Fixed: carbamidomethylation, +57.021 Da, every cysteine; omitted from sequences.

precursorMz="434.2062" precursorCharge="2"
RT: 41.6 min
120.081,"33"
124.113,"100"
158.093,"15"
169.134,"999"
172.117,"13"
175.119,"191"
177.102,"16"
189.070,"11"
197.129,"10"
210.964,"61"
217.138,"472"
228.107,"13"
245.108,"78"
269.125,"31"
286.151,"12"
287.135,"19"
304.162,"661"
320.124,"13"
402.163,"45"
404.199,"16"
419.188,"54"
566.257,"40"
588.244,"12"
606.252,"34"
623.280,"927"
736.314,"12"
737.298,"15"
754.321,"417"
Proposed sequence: LMGFDER [very strong, 99%]
Modified residues: none | Chemical formula: C37H58N10O12S | Share of listed intensity explained: 69% | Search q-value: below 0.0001 | Species: Brucella abortus | Precursor neutral mass: 866.398 Da | Order not shown by the fragments: none
Fragment matches: 120.081 is immonium F, 158.093 is y1-NH3+, 175.119 is y1+, 189.070 is internal MG, 217.138 is a2+, 286.151 is y2-H2O+, 287.135 is y2-NH3+, 304.162 is y2+, 320.124 is internal GFD, 402.163 is y3-NH3+, 419.188 is y3+, 566.257 is y4+, 606.252 is y5-NH3+, 623.280 is y5+, 736.314 is y6-H2O+, 737.298 is y6-NH3+, 754.321 is y6+

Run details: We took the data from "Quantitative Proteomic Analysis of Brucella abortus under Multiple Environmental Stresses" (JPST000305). Taxon: Brucella abortus. Recorded for this sample: strain: 104-M; material: cells. Proteins were digested with trypsin. Instrument used: Q Exactive.